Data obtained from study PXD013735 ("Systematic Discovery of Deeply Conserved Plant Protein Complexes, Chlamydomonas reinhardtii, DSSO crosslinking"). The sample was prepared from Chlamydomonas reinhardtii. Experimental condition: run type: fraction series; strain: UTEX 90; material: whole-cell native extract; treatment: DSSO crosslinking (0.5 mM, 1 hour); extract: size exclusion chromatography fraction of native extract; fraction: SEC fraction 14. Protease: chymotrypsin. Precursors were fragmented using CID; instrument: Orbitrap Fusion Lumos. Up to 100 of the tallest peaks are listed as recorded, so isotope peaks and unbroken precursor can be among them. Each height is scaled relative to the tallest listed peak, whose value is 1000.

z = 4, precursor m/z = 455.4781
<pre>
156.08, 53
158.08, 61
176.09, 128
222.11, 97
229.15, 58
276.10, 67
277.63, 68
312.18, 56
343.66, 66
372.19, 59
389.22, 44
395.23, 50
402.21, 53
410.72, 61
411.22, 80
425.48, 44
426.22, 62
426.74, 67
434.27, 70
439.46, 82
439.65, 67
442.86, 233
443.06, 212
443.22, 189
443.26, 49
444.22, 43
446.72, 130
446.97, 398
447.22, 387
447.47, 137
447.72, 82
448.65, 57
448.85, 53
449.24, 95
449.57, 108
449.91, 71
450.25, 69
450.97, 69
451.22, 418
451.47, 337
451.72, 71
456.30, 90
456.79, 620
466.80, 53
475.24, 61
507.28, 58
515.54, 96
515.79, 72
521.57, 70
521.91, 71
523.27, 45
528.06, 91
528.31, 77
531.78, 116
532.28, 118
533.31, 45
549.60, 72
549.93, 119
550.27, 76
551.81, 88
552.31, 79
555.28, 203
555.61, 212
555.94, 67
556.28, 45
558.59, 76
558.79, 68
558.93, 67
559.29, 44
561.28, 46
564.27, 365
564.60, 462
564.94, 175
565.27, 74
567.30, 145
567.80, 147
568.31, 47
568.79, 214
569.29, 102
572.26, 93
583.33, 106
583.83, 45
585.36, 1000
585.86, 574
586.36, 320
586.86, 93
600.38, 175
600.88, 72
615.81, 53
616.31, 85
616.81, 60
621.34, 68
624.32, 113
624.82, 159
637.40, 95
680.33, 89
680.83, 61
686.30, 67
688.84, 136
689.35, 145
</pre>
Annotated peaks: 156.08 y1 +H, 312.18 y2 +R, 443.22 y3 +M, 222.11 y3 2+, 572.26 y4 +E, 686.30 y5 +N, 343.66 y5 2+, 521.57 y12 3+, 564.27 y13 3+ +K, 410.72 b6 2+, 475.24 b7 2+ +E, 531.78 b8 2+ +I, 567.30 b9 2+ +A, 624.32 b10 2+ +N, 688.84 b11 2+ +E, 555.28 b13 3+ +MR, 277.63 y4-H2O 2+, 402.21 b6-NH3 2+, 523.27 b8-NH3 2+, 558.79 b9-NH3 2+, 615.81 b10-NH3 2+, 680.33 b11-NH3 2+, 450.97 precursor-H2O 4+, 451.22 precursor-NH3 4+, 444.22 y3 isotope, 451.47 precursor-NH3 4+ isotope, 451.72 precursor-NH3 4+ 2nd isotope, 521.91 y12 3+ isotope, 532.28 b8 2+ isotope, 555.61 b13 3+ isotope, 555.94 b13 3+ 2nd isotope, 556.28 b13 3+ 3rd isotope, 559.29 b9-NH3 2+ isotope, 564.60 y13 3+ isotope, 564.94 y13 3+ 2nd isotope, 565.27 y13 3+ 3rd isotope, 567.80 b9 2+ isotope, 568.31 b9 2+ 2nd isotope, 624.82 b10 2+ isotope, 680.83 b11-NH3 2+ isotope, 689.35 b11 2+ isotope
Hits:
- KKERYDEIANEMRH - 0.99
Mods: none
Molecular formula: C76H123N25O25S
Calculated mass: 1817.8843 Da
Bonds covered: 10 of 13
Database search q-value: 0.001
Observed mass: 1817.883 Da
Termini: one end was not made by the enzyme
Order not fixed by the main ion series: E3-D6